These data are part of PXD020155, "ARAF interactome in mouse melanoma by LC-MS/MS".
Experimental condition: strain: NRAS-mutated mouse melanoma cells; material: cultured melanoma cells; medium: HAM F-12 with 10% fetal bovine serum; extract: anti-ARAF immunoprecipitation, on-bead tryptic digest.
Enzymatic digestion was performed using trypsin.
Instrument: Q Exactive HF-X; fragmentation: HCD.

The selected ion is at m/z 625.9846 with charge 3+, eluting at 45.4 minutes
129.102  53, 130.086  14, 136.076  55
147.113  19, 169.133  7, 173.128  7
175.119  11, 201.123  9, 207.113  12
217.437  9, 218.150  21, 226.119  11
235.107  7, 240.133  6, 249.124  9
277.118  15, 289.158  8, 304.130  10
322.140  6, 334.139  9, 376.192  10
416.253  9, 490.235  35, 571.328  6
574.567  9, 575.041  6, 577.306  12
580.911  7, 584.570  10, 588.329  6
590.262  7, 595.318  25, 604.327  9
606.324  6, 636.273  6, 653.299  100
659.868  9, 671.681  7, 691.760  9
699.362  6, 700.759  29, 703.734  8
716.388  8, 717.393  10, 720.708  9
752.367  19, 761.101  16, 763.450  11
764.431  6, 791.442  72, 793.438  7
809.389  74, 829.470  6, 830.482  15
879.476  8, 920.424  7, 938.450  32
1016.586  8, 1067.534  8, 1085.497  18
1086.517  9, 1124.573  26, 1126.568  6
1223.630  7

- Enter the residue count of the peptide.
  It has 17 residues.

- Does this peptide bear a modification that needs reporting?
  Nope.

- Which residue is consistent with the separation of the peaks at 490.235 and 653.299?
  The two peaks differ by 163.064; this matches tyrosine (Y), residue mass 163.063.

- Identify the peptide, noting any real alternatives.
  KGPPQSPVFEGVYNNSR 0.99

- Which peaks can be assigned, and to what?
  175.12	y1
376.19	y3
490.24	y4
653.30	y5
752.37	y6
809.39	y7
1085.50	y9
595.32	b6
791.44	b8
1124.57	b11
1223.63	b12
636.27	y5-NH3
920.42	y8-H2O
577.31	b6-H2O
289.16	b6-H2O(2+)
763.45	a8
226.12	internal PQ
249.12	internal FE-CO
277.12	internal FE
334.14	internal FEG
606.32	internal PPQSPV
136.08	Imm-Y

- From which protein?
  Ataxin-2-like protein (Atxn2l, Q7TQH0), residues 104 to 120.

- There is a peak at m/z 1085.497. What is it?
  Peak at m/z 1085.497, assigned y9: the last 9 residues (FEGVYNNSR), charge 1+.

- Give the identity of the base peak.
  Ion y5 is the peak at m/z 653.299: the last 5 residues (YNNSR), charge 1+.